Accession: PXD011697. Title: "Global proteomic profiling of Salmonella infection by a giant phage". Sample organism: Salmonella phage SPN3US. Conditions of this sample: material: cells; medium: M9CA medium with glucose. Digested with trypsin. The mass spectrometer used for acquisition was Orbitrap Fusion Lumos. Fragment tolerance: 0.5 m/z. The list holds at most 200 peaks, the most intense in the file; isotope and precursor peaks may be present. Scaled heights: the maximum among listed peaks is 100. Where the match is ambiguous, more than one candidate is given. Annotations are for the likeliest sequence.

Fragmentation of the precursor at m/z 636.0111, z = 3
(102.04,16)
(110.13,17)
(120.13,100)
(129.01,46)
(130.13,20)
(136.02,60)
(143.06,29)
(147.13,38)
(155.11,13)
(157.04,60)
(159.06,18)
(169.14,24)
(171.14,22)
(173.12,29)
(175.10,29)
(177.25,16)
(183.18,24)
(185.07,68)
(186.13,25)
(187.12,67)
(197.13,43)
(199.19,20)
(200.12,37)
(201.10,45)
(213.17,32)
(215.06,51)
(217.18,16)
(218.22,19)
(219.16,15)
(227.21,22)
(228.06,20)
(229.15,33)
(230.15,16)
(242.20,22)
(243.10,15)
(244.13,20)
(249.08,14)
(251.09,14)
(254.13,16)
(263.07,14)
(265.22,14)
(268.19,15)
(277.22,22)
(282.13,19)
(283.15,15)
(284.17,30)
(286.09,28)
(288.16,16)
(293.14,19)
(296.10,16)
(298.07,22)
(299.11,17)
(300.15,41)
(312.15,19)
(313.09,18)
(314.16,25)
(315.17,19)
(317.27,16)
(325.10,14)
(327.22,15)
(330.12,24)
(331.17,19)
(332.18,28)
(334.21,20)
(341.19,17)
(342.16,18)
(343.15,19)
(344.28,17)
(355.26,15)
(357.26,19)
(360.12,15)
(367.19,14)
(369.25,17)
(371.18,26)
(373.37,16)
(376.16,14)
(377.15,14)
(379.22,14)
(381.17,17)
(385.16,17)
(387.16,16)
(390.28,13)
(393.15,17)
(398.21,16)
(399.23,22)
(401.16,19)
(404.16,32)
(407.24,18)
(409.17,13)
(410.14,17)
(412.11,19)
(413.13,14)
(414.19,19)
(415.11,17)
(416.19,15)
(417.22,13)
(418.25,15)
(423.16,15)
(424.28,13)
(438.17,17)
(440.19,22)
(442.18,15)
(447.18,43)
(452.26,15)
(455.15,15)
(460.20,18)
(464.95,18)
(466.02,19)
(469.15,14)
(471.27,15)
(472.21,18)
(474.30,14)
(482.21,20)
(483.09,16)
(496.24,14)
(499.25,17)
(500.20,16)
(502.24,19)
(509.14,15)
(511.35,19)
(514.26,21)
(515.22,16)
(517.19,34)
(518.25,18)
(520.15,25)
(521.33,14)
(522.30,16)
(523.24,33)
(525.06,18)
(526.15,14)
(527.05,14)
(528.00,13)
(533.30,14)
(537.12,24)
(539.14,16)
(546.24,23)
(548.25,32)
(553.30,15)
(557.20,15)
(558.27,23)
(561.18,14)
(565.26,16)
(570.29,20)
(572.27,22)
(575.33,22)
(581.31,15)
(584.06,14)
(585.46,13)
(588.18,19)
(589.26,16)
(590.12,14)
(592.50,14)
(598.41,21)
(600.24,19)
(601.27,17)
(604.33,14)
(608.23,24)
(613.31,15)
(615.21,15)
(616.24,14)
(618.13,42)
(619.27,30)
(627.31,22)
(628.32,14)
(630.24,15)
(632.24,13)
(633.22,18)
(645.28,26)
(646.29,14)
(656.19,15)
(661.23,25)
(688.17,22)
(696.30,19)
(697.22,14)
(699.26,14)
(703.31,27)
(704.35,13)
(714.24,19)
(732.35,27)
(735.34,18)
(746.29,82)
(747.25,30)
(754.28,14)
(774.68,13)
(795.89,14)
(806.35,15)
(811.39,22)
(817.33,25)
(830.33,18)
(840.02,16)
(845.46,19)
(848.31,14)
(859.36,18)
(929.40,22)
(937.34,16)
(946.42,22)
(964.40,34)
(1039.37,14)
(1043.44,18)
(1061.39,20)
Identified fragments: 147.13 (y1 +K) | 218.22 (y2 +A) | 317.27 (y3 +V) | 404.16 (y4 +S) | 517.19 (y5 +L) | 645.28 (y6 +Q) | 746.29 (y7 +T) | 859.36 (y8 +L) | 946.42 (y9 +S) | 185.07 (b2 +LA) | 300.15 (b3 +D) | 399.23 (b4 +V) | 514.26 (b5 +D) | 661.23 (b6 +F) | 732.35 (b7 +A) | 129.01 (y1-H2O) | 157.04 (a2) | 200.12 (y2-H2O or b4^2+) | 120.13 (F immonium) | 646.29 (y6 13C) | 747.25 (y7 13C)
Top candidate: LADVDFALDSLTQLSVAK
Chance of being right: 99%
Next best: none close
Mods: none; Theoretical neutral mass: 1905.0095 Da; Precursor mass error: +1.0 ppm; Explained intensity: 18%; Bonds covered: 15 of 17; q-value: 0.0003; Order not fixed by the main ion series: L1-A2, L8-D9